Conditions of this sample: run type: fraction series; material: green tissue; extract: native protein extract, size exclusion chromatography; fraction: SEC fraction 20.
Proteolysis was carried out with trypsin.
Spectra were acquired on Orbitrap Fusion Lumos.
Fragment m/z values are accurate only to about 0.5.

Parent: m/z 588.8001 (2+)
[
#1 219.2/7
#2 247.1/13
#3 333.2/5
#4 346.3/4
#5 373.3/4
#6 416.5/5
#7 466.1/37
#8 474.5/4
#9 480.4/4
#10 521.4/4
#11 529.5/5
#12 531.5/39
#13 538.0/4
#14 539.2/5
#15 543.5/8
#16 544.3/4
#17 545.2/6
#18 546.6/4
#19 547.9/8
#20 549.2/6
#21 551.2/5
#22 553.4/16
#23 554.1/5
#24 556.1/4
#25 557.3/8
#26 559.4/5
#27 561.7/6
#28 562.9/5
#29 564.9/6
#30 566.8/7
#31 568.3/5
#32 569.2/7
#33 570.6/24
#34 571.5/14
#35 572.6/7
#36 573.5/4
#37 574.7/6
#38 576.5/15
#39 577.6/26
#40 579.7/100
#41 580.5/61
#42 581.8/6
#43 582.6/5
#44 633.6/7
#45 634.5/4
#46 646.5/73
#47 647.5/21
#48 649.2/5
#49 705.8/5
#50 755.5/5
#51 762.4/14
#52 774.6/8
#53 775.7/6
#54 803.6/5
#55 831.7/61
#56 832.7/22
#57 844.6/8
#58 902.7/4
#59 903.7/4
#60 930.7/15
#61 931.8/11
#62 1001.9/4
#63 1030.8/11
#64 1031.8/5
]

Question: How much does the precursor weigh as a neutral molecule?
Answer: M = (m/z − 1.00728) × 2 = 1175.586 Da.

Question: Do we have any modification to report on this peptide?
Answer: The answer is no.

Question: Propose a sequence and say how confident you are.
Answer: DMVGKPSESVK [0.99]

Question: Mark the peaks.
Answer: 219.2 (a2), 247.1 (b2), 346.3 (b3), 416.5 (y8²⁺), 466.1 (y9²⁺), 531.5 (b5 or y10²⁺), 579.7 (parent-H2O²⁺), 646.5 (y6), 647.5 (y6 isotope), 774.6 (y7), 831.7 (y8), 832.7 (y8 isotope), 844.6 (b8), 930.7 (y9), 931.8 (y9 isotope), 1030.8 (b10), 1031.8 (b10 isotope)

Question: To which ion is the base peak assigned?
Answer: m/z 579.7 is identified as parent-H2O²⁺, representing the whole peptide after loss of water.

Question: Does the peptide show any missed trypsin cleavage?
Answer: Zero missed sites.